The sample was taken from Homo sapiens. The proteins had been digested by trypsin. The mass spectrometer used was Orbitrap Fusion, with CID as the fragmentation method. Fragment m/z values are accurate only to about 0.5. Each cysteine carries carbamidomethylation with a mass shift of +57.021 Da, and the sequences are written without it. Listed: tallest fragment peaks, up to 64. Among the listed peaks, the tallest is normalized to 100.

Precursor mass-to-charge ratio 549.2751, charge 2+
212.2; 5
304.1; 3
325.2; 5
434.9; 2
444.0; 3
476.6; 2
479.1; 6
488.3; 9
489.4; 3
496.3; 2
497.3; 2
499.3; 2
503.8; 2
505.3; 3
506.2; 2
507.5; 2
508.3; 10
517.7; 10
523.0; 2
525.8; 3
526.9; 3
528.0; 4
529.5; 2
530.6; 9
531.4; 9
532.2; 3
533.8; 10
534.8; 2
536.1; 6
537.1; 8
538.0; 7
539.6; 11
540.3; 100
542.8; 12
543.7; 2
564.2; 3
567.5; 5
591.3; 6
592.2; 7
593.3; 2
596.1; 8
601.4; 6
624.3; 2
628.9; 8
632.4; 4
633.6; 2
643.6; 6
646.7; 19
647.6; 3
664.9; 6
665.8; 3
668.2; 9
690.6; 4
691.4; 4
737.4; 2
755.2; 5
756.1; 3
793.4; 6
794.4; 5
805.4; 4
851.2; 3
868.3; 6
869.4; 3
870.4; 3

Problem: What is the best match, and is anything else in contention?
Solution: EYGM[+15.9949]IYLGK[+8.0142]
Probability correct: 0.99

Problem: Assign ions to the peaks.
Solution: 212.2 (y(2)+), 325.2 (y(3)+), 479.1 (b(4)-H2O+), 488.3 (y(4)+), 489.4 (y(4)+ iso1), 497.3 (b(4)+), 540.3 (p-H2O++), 592.2 (b(5)-H2O+), 601.4 (y(5)+), 805.4 (y(7)+), 868.3 (b(7)-H2O+), 869.4 (b(7)-H2O+ iso1)

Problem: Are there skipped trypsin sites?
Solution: Zero.

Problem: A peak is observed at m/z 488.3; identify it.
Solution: It is y(4)+ at m/z 488.3: the last 4 residues (YLGK), charge 1+.

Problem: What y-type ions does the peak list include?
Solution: y2, y3, y4, y5 and y7.